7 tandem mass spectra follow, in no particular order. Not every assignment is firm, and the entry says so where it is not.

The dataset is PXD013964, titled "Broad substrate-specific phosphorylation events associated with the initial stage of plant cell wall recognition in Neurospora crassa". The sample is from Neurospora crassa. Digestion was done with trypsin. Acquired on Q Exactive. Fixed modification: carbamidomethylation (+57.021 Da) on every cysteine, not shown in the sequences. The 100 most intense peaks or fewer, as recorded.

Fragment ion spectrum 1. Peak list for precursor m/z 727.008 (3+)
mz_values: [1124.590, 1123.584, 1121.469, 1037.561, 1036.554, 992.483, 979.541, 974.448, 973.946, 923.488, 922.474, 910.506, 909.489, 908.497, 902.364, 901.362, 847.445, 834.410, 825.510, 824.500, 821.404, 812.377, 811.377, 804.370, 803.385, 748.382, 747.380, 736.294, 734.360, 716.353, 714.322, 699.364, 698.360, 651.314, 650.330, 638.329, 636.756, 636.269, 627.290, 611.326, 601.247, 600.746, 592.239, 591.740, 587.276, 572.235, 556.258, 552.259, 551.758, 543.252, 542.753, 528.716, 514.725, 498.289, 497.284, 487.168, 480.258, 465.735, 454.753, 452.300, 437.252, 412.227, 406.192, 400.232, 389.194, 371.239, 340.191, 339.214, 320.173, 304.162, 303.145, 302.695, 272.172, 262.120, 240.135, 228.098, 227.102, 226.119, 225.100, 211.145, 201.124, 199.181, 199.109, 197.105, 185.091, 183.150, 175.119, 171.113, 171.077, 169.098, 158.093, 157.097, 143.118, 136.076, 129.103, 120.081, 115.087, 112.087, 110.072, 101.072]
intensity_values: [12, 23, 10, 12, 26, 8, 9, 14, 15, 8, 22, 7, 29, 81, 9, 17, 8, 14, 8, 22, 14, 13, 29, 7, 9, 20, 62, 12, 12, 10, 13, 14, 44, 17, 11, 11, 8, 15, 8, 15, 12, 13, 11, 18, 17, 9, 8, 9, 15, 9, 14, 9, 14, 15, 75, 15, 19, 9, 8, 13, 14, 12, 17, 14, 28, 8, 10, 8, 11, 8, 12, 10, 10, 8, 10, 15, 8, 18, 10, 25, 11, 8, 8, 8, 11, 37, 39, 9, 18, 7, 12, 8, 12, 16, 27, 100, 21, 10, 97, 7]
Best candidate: YRS(ph)PTFSHSGAPLSNPPAGR (very likely, 95%)
What each peak is: H immonium (110.072); R-NH3 immonium (112.087); F immonium (120.081); Y immonium (136.076); y1-NH3 (158.093); internal AP (169.098); internal PT-CO (171.113); y1 (175.119); internal PL-CO (183.150); internal SH-CO (197.105); internal PT (199.109); internal LS (201.124); internal PL (211.145); internal SH (225.100); internal GAP (226.119); b2-NH3 (303.145); b2 (320.173); b3-H3PO4 (389.194); y4 (400.232); y9²⁺ (454.753); y5-NH3 (480.258); b3 (487.168); y5 (497.284); y5 isotope (498.289); b8²⁺ (528.716); b10-H3PO4²⁺ (551.758); b10-H3PO4²⁺ isotope (552.259); b9²⁺ (572.235); b11-H3PO4²⁺ (587.276); b10-H2O²⁺ (591.740); b10-H2O²⁺ isotope (592.239); b10²⁺ (600.746); b10²⁺ isotope (601.247); y6 (611.326); b11²⁺ (636.269); y7 (698.360); y7 isotope (699.364); b6-H3PO4 (734.360); b7-H3PO4 (821.404); b7-H2O (901.362); b7-H2O isotope (902.364); y9 (908.497); y10 (979.541); y11 (1036.554); y11 isotope (1037.561); y12 (1123.584); y12 isotope (1124.590)

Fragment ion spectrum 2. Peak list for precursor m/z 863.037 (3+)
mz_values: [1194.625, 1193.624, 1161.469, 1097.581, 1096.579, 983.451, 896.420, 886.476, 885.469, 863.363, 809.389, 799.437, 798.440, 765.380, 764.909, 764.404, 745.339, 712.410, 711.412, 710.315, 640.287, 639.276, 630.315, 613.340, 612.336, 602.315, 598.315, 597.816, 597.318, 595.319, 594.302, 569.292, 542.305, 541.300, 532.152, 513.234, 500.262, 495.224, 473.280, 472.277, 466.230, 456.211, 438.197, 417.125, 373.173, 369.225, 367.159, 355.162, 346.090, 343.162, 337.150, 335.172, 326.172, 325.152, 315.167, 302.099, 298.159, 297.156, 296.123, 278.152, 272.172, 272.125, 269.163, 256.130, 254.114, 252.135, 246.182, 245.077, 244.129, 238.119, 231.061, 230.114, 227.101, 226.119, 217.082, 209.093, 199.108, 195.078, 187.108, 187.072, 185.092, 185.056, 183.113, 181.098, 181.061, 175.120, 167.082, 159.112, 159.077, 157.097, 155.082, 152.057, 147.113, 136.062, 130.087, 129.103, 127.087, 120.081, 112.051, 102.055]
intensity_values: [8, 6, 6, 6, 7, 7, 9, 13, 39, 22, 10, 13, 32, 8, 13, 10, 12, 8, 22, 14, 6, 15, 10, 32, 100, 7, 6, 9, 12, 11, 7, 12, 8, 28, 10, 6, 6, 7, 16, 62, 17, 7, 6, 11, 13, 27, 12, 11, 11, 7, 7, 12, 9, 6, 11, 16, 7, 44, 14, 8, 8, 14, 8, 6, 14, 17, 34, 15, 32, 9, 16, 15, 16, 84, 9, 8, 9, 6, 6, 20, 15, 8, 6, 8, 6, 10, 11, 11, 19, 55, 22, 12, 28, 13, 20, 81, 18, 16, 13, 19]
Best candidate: GVSAPSSTTGVDADDDESSVAS(ph)PEVK (near certain, 99%)
What each peak is: E immonium (102.055); a2 (129.103); y1-NH3 (130.087); y1 (147.113); b2 (157.097); internal SA (159.077); internal VS-CO (159.112); internal PS-H2O (167.082); internal PS (185.092); internal DA (187.072); internal VS (187.108); internal PE-CO (199.108); internal PE-H2O (209.093); internal ES (217.082); b3-H2O (226.119); internal PE (227.101); internal DD (231.061); internal SAP-H2O (238.119); b3 (244.129); internal DE (245.077); y2 (246.182); internal PSS-H2O (254.114); internal SAP (256.130); internal PSS (272.125); b4-H2O (297.156); b4-H2O isotope (298.159); internal DAD (302.099); b4 (315.167); internal PEV (326.172); internal SAPS (343.162); internal DDD (346.090); internal PSST (373.173); internal DADD (417.125); y4 (472.277); y4 isotope (473.280); y5-H3PO4 (541.300); y5-H3PO4 isotope (542.305); y6-H3PO4 (612.336); y6-H3PO4 isotope (613.340); y5 (639.276); y6 (710.315); y7-H3PO4 (711.412); y7-H3PO4 isotope (712.410); y8-H3PO4 (798.440); y8-H3PO4 isotope (799.437); y7 (809.389); y9-H3PO4 (885.469); y9-H3PO4 isotope (886.476); y8 (896.420); y9 (983.451)

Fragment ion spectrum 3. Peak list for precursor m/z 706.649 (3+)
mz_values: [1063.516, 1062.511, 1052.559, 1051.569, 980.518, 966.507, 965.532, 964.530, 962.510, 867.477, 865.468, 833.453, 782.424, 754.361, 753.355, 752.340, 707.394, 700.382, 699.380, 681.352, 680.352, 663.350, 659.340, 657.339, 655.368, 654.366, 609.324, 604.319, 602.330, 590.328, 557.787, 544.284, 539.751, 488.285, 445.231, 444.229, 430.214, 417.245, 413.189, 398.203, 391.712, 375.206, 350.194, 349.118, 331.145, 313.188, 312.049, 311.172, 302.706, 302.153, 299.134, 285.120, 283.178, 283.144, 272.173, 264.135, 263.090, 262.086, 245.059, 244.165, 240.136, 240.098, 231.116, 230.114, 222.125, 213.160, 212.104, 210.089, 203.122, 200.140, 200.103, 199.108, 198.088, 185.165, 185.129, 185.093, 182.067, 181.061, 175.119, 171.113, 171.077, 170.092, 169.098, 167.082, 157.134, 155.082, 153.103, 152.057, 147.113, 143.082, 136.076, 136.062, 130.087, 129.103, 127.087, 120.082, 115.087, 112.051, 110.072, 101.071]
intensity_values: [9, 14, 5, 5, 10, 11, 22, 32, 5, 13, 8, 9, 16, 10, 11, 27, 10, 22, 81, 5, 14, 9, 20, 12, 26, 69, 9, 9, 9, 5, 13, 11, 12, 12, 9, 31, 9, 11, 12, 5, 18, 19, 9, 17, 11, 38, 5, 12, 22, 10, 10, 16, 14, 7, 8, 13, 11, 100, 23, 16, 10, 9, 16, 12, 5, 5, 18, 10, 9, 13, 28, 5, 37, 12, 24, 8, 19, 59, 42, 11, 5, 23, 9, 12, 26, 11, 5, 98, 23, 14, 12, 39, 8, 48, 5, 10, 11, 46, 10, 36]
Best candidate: IAQMVAASST(ph)PTT(ph)PNALER (toss-up, 55%) / IAQMVAASS(ph)TPTT(ph)PNALER (long shot, 25%) / IAQMVAAS(ph)STPTT(ph)PNALER (long shot, 15%)
What each peak is (best match): Q immonium (101.071); a2 (157.134); y1 (175.119); b2 (185.129); internal AAS-H2O (212.104); internal AAS (230.114); internal MVA (302.153); b3 (313.188); internal AQM (331.145); y6²⁺ (350.194); y7-H3PO4²⁺ (391.712); y3 (417.245); internal AQMV (430.214); b4 (444.229); b4 isotope (445.231); y4 (488.285); y9²⁺ (539.751); y5 (602.330); y6 (699.380); y6 isotope (700.382); y7-H3PO4 (782.424); y9-H3PO4 (980.518)

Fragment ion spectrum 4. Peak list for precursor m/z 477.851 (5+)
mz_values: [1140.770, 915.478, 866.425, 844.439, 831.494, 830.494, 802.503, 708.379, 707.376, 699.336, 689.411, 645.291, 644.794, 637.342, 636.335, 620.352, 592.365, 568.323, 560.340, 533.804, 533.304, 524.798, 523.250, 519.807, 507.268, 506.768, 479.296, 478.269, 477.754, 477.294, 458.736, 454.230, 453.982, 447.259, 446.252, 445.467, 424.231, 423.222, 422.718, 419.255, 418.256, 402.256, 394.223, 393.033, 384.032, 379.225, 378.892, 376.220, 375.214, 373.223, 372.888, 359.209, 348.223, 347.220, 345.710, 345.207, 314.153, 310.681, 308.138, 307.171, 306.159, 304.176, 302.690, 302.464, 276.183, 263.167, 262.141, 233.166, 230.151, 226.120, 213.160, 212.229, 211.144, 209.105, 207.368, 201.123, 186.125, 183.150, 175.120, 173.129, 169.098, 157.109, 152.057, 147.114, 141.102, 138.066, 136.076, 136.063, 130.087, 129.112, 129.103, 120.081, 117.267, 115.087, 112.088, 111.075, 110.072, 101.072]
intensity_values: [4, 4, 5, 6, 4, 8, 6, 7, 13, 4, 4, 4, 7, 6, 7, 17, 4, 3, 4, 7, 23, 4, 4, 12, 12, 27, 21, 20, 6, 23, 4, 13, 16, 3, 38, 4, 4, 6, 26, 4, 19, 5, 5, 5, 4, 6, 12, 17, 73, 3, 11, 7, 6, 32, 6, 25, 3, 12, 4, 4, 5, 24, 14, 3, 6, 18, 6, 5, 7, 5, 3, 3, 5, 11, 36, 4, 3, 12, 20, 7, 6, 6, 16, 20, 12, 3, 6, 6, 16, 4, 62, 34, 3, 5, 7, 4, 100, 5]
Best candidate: RFAAPSRPLS(ph)PLPAHALFNDK (likely, 80%) / RFAAPS(ph)RPLSPLPAHALFNDK (long shot, 15%)
What each peak is (best match): H immonium (110.072); H immonium isotope (111.075); R-NH3 immonium (112.088); F immonium (120.081); y1-H2O (129.103); a1 (129.112); y1-NH3 (130.087); internal AP-CO (141.102); y1 (147.114); internal AP (169.098); internal PL-CO (183.150); internal AH (209.105); internal PL (211.144); y2 (262.141); a2 (276.183); b2 (304.176); internal PAH (306.159); a3 (347.220); a3 isotope (348.223); b3 (375.214); b3 isotope (376.220); a4 (418.256); y7²⁺ (422.718); y7²⁺ isotope (423.222); b4 (446.252); b4 isotope (447.259); y9²⁺ (506.768); y9²⁺ isotope (507.268); y4 (523.250); b10-H3PO4²⁺ (533.304); b10-H3PO4²⁺ isotope (533.804); y5 (636.335); y5 isotope (637.342); y6 (707.376); y6 isotope (708.379); y7 (844.439); y8 (915.478)

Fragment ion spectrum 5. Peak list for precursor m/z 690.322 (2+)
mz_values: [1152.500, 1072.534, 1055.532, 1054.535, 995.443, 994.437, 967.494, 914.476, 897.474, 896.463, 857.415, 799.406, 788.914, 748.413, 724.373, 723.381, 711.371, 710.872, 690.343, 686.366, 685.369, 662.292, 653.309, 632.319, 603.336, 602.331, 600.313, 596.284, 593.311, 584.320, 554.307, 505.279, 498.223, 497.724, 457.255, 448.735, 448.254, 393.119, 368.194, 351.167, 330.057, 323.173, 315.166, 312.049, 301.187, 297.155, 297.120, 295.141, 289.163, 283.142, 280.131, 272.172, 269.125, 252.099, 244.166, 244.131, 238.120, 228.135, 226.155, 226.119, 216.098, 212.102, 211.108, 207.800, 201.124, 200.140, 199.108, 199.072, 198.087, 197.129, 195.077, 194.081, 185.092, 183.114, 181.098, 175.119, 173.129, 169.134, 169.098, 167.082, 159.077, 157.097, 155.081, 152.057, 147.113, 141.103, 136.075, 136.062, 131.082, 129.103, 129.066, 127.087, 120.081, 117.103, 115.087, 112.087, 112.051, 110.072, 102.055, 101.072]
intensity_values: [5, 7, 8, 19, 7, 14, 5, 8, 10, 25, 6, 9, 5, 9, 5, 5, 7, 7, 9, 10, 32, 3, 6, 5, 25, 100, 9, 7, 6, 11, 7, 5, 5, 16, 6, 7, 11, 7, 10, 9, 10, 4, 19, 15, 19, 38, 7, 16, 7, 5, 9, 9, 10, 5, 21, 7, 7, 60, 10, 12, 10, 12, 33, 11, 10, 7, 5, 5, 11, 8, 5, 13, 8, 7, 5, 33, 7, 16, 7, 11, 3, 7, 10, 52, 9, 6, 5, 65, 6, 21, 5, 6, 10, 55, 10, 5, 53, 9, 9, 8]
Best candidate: VQSAPNT(ph)PGFGPK (near certain, 99%)
What each peak is: Q immonium (101.072); F immonium (120.081); y1-H2O (129.103); y1 (147.113); a2 (200.140); b2-NH3 (211.108); y2-H2O (226.155); b2 (228.135); y2 (244.166); internal APN (283.142); b3-H2O (297.155); y3 (301.187); b3 (315.166); b4-H2O (368.194); internal PNT(ph) (393.119); y4 (448.254); y9-H3PO4²⁺ (448.735); y9²⁺ (497.724); y9²⁺ isotope (498.223); y5 (505.279); y6 (602.331); y6 isotope (603.336); y7-H3PO4 (685.369); y7-H3PO4 isotope (686.366); y8-H3PO4 (799.406); y9-H3PO4 (896.463); y9-H3PO4 isotope (897.474); y10-H3PO4 (967.494); y9 (994.437); y9 isotope (995.443); y11-H3PO4 (1054.535); y11-H3PO4 isotope (1055.532); y11 (1152.500)

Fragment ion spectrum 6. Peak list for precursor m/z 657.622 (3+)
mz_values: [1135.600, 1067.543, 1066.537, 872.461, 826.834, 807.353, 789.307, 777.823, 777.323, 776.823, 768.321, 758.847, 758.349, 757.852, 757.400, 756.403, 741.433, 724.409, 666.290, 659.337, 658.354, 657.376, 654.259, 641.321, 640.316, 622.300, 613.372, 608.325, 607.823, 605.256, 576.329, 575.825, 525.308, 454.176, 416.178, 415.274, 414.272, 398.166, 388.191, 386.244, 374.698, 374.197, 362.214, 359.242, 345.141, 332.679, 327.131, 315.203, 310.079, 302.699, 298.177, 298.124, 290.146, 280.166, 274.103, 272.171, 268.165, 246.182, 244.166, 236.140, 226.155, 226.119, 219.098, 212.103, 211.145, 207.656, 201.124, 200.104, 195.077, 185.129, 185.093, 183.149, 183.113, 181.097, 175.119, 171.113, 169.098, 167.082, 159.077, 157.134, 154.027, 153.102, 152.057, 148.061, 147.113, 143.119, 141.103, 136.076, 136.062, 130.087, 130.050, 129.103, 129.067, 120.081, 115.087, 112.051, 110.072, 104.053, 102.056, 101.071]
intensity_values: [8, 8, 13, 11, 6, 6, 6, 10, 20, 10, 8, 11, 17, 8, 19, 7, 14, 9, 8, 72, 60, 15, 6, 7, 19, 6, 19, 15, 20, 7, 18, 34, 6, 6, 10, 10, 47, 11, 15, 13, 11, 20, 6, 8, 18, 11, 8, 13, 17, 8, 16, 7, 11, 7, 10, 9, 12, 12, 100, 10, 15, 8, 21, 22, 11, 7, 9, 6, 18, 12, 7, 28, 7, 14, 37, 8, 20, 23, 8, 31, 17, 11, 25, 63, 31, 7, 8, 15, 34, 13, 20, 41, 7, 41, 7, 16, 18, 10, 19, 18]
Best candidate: AGT(ph)PISMPS(ph)PMQAQPAVK (likely, 80%) / AGTPIS(ph)MPS(ph)PMQAQPAVK (long shot, 15%)
What each peak is (best match): a2 (101.071); M immonium (104.053); b2 (129.067); y1-H2O (129.103); y1-NH3 (130.087); y1 (147.113); b3-H3PO4 (212.103); y2 (246.182); b3 (310.079); y4 (414.272); y4 isotope (415.274); y5-NH3 (525.308); y6 (613.372); b7-H3PO4 (640.316); b7-H3PO4 isotope (641.321); y7-NH3 (724.409); y7 (741.433); y8 (872.461); y11-H3PO4 (1135.600)

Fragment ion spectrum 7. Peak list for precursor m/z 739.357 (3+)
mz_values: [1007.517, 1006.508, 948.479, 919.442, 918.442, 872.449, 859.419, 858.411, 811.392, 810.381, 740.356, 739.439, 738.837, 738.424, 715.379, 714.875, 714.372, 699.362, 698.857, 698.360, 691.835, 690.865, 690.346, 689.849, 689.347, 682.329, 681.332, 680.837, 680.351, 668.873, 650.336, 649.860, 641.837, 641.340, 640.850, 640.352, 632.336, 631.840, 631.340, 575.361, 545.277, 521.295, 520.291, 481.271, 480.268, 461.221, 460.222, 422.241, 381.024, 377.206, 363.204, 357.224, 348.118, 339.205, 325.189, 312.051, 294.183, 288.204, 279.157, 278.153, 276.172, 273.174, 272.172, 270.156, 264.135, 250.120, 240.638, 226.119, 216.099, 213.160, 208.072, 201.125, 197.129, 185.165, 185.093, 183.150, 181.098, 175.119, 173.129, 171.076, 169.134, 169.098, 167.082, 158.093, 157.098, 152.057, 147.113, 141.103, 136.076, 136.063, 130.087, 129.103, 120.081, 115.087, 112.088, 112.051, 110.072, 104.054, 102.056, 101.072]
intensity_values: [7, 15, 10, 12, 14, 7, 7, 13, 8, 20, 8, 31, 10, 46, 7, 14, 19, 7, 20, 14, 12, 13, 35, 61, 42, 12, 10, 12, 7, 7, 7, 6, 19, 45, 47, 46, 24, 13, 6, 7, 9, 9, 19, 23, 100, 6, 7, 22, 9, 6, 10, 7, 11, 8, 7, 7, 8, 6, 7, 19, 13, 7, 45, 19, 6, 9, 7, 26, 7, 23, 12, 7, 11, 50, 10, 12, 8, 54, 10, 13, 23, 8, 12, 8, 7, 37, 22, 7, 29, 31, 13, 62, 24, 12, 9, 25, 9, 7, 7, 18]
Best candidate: IVST(ph)PLPQLT(ph)PVQSDPHAR (likely, 75%) / IVS(ph)TPLPQLT(ph)PVQSDPHAR (long shot, 20%)
What each peak is (best match): Q immonium (101.072); H immonium (110.072); R-NH3 immonium (112.088); y1-NH3 (158.093); y1 (175.119); a2 (185.165); b2 (213.160); y4²⁺ (240.638); internal PVQ (325.189); internal LPQ (339.205); y4 (480.268); y4 isotope (481.271); y10-H3PO4²⁺ (545.277); y6 (682.329); y13-H3PO4²⁺ (714.372); y13-H3PO4²⁺ isotope (714.875); y13-H3PO4²⁺ 2nd isotope (715.379); y7 (810.381); y9 (1006.508); y9 isotope (1007.517)